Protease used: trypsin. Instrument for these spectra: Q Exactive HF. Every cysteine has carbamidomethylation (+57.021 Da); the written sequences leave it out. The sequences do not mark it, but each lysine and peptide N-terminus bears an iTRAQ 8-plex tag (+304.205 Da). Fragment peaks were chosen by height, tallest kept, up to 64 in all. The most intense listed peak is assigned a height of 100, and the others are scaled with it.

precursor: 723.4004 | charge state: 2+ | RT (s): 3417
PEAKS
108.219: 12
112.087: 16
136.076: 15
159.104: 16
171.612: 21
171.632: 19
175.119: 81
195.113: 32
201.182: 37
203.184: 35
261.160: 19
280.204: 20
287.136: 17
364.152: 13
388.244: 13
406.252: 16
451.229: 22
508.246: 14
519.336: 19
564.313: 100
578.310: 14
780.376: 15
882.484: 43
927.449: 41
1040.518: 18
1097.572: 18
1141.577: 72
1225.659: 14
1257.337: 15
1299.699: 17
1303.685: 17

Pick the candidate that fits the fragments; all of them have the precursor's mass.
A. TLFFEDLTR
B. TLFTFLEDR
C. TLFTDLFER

Candidate C.

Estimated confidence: confident
Explained peaks: 175.119: y1, 451.229: y3, 564.313: y4, 780.376: y6, 927.449: y7, 519.336: b2, 882.484: b5, 287.136: y2-17, 261.160: LF internal, 112.087: immonium R-17